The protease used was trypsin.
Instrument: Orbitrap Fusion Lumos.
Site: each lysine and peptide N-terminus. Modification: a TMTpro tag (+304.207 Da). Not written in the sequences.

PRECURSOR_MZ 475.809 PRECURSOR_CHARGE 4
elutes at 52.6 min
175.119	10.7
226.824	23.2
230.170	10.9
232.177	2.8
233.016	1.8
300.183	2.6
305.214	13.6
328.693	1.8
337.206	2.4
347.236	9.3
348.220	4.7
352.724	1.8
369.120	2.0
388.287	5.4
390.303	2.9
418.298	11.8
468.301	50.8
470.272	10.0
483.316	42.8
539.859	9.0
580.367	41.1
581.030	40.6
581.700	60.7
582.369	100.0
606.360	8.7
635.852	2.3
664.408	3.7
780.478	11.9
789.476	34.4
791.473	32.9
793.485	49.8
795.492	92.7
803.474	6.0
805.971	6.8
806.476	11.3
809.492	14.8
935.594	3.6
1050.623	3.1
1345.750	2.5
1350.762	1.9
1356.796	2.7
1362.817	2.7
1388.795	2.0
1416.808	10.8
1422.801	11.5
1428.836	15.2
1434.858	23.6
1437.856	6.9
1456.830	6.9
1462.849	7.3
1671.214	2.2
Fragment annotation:
  175.119 y1
  305.214 tag ion
  352.724 y3-NH3++
  390.303 a1
  418.298 b1
  468.301 y5++
  483.316 b3++
  539.859 b4++
  935.594 y5
  1050.623 y6
Possible identities: {"LKDLTNKR": "98%"}
Mods: only the fixed ones
Chemical formula: C66[13C]21H153N17[15N]6O22
Bonds covered: 5 of 7
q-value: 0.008
Residues whose order the peaks leave open: T5-K7